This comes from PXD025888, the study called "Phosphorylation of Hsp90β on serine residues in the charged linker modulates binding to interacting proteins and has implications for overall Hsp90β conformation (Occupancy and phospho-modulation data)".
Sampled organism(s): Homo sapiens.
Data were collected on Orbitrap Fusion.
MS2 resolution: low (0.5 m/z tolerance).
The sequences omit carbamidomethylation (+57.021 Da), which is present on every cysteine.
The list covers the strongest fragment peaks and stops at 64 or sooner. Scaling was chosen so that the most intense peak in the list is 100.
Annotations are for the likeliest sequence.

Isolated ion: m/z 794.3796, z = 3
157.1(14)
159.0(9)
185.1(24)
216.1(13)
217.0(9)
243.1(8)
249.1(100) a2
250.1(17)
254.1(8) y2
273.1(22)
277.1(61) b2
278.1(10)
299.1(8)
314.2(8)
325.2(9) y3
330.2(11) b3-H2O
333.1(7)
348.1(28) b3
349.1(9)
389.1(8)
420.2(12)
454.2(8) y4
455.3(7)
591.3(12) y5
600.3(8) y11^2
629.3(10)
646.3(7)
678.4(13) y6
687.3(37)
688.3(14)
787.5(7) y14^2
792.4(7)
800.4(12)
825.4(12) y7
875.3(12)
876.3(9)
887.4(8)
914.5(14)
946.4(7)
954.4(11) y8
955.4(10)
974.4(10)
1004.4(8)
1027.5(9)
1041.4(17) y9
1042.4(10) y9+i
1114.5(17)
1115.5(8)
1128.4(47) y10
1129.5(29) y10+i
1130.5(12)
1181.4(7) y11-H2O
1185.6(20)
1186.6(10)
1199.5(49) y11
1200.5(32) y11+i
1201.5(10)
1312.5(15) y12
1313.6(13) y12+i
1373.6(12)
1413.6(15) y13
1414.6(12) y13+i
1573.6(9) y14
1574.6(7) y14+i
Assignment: YLALESMCTLASSEFSHEAVK(+8.01) (firm, 99%)
Mods: a heavy SILAC label on K21; Formula: C97[13C]6H161N23[15N]2O35S2; Share of listed intensity explained: 55%; Bonds covered: 15 of 20; Order not shown by the fragments: Y1-L2, L4-M7, V20-K21